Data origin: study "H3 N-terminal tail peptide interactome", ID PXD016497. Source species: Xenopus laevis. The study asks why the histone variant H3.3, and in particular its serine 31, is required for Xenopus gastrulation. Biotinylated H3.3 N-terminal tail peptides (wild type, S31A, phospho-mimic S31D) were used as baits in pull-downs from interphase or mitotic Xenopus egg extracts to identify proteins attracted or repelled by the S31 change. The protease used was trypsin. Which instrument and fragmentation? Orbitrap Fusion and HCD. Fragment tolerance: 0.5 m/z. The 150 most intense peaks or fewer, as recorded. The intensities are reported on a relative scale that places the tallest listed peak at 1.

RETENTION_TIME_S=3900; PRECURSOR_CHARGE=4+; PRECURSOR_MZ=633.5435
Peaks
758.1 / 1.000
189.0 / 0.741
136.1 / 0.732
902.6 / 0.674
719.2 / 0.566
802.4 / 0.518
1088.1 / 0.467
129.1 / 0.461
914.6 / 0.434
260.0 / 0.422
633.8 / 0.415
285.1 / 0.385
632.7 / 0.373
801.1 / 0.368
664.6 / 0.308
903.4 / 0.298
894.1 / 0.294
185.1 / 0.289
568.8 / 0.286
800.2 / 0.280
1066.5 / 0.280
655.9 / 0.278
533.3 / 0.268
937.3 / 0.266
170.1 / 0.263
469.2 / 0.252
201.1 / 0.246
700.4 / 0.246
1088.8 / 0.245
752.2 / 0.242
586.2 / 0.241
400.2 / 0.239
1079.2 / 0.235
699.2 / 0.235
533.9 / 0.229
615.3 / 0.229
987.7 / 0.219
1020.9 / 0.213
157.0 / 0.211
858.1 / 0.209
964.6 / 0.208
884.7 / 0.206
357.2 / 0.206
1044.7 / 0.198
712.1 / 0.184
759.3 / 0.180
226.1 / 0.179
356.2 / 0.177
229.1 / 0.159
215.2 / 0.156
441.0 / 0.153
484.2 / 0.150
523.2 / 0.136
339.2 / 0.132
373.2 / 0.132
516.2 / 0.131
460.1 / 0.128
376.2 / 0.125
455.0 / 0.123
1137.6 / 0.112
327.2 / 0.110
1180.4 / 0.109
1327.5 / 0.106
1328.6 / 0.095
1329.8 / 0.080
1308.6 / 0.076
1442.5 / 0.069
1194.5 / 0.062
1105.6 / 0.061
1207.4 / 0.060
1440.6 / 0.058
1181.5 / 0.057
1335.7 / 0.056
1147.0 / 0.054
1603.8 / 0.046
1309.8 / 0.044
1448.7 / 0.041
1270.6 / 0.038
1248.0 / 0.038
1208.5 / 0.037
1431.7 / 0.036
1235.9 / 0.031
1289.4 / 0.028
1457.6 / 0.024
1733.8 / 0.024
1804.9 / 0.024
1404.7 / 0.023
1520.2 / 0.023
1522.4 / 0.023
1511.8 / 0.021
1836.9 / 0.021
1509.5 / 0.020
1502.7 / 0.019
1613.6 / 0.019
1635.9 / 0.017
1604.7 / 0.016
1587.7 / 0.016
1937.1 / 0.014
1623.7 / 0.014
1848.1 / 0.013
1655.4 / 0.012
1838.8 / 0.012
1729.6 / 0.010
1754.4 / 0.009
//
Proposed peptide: MGAPSNGLAEYLFDKHTLGEDHE, 99%
PTMs: none | Molecular formula: C110H163N29O38S | Matched intensity: 50% | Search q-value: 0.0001 | Measured neutral mass: 2530.145 Da | Order not fixed by the main ion series: A9-E10, G19-E20, H22-E23
Labelled peaks: 136.1 imm Y | 189.0 b2 | 260.0 b3 | 285.1 y2 | 357.2 b4 | 400.2 y3 | 469.2 y8++ | 533.3 y9++ | 586.2 y5 | 615.3 b7 | 664.6 y11++ | 699.2 y6 | 758.1 y20+++ | 800.2 y7 | 801.1 y22+++ | 802.4 y13++ | 902.6 y15++ | 937.3 y8 | 964.6 b18-H2O++ | 987.7 y17++ | 1044.7 y18++ | 1066.5 b20++ | 1079.2 y19-H2O++ | 1088.1 y19++ | 1180.4 y10 | 1181.5 y10 M+1 | 1327.5 y11 | 1328.6 y11 M+1 | 1440.6 y12 | 1448.7 b14-H2O | 1603.8 y13 | 1604.7 y13 M+1